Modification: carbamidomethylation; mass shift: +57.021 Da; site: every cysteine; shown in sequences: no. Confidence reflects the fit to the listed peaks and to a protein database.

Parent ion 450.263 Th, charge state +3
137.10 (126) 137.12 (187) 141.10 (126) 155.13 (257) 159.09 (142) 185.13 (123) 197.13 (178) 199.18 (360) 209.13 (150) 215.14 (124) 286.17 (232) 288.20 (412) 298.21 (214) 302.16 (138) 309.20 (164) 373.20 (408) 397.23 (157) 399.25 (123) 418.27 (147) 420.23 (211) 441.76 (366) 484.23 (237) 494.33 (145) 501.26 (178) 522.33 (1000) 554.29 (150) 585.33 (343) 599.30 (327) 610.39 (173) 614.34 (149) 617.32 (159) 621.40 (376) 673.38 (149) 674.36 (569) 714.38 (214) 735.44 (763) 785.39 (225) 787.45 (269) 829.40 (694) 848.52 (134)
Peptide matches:
1. LR(+10.01)LEVNLQAM(+15.99)K(+8.01) - 99%
Modified residues: a heavy SILAC label on R2, oxidation on M10 and a heavy SILAC label on K11
Share of listed intensity explained: 39%
Protein's organism: Homo sapiens
Measured neutral mass: 1347.767 Da
Fragment annotation:
- y1-H2O, 137.12
- y1, 155.13
- y2, 302.16
- y3-CH4SO, 309.20
- y3, 373.20
- y4-NH3, 484.23
- a4, 494.33
- y4, 501.26
- b4, 522.33
- y5, 614.34
- b5, 621.40
- b6, 735.44
- b7, 848.52

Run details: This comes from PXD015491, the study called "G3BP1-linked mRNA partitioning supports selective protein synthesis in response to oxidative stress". Origin (species): Homo sapiens. Sample conditions: strain: PC-3; material: cells; extract: streptavidin pull-down of APEX-biotinylated proteins; silac mix: light empty-vector APEX control and heavy APEX-G3BP1. Digested with trypsin. Mass spectrometer: Orbitrap Fusion Lumos. Fragmentation method: HCD.